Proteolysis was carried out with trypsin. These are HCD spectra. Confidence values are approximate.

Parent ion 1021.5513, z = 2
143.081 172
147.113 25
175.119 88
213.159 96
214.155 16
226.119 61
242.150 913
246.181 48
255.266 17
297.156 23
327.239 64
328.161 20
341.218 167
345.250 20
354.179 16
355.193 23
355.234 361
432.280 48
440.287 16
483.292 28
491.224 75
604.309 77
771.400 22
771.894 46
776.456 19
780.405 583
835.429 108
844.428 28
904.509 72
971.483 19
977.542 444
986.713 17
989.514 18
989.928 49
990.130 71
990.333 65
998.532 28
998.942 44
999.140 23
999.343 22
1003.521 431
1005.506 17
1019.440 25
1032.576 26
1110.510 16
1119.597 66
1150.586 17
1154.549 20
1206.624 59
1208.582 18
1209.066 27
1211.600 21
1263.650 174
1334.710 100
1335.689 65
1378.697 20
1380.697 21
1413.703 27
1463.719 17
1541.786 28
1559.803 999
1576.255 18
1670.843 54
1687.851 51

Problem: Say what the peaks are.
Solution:
| m/z | ion |
|---|---|
| 147.113 | y1 +K |
| 246.181 | y2 +V |
| 345.250 | y3 +V |
| 432.280 | y4 +S |
| 776.456 | y8 |
| 904.509 | y10 +GA |
| 1032.576 | y11 +Q |
| 1119.597 | y12 +S |
| 1206.624 | y13 +S |
| 1263.650 | y14 +G |
| 1559.803 | y17 +PQA |
| 780.405 | y17²⁺ |
| 1687.851 | y18 +Q |
| 844.428 | y18²⁺ |
| 143.081 | b1 +[+43.0058]-V |
| 242.150 | b2 +V |
| 355.234 | b3 +L |
| 483.292 | b4 +Q |
| 1541.786 | y17-H2O |
| 771.400 | y17-H2O²⁺ |
| 771.894 | y17-NH3²⁺ |
| 1670.843 | y18-NH3 |
| 835.429 | y18-H2O²⁺ |
| 214.155 | a2 |
| 327.239 | a3 |
| 213.159 | internal-VL |
| 226.119 | internal-QP |
| 297.156 | internal-PQA |
| 341.218 | internal-VLQ |
| 354.179 | internal-QPQ |

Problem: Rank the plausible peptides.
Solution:
* [+43.0058]-VVLQPQAGSSQGASSGLSVVK (confidence 0.99)

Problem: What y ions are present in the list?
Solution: y1, y2, y3, y4, y8, y10, y11, y12, y13, y14, y17 and y18.

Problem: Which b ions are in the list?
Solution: b1, b2, b3 and b4.

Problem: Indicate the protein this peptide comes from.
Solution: Chromodomain-helicase-DNA-binding protein 8 (CHD8, Q9HCK8), residues 400 to 420.

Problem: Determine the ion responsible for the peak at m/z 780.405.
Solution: The peak at m/z 780.405 is y17²⁺: the last 17 residues (PQAGSSQGASSGLSVVK), charge 2+.